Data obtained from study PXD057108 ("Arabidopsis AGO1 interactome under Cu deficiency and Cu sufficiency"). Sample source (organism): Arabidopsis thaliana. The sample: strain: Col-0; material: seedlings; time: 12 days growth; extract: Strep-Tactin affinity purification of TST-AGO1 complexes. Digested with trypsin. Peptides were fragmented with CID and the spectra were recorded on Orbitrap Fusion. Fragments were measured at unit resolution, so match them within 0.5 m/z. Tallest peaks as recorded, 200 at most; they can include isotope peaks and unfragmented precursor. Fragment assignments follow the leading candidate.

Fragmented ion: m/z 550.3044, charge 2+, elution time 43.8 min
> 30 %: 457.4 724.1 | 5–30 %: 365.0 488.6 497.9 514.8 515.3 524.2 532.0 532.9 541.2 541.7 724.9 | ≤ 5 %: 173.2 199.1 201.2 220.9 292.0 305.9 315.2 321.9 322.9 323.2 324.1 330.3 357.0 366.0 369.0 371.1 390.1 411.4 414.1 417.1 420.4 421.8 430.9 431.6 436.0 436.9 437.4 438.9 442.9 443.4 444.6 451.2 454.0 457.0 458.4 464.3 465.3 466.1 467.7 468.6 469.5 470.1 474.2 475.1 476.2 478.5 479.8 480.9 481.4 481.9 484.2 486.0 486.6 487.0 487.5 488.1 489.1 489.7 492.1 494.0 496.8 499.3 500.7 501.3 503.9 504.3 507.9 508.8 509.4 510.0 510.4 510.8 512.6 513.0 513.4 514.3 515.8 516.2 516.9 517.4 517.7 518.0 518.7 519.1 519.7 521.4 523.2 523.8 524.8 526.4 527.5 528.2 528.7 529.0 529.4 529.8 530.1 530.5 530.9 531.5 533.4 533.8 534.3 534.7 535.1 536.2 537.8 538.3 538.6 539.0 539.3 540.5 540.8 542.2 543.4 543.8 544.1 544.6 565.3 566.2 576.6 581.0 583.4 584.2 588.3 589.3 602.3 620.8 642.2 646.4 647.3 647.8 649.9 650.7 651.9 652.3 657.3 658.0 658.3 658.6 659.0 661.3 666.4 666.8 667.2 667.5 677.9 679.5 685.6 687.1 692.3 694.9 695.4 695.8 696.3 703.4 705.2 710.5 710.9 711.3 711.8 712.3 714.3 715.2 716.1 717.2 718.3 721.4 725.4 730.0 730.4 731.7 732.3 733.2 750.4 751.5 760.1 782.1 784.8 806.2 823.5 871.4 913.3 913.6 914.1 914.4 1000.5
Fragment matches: y4 = 488.1; y5 = 602.3; y6 = 717.2; y8 = 913.3; y8^2 = 457.4; b4-H2O = 365.0; parent-H2O^2 = 541.2; b4-H2O 13C = 366.0
First choice: VSPVDNDILK [strong, 90%]
PTMs: none | Molecular formula: C48H82N12O17 | Theoretical neutral mass: 1098.5921 Da | Matched intensity: 28% | Backbone bonds with an ion: 4 of 9 | Order not shown by the fragments: V1-S2, P3-V4, D7-K10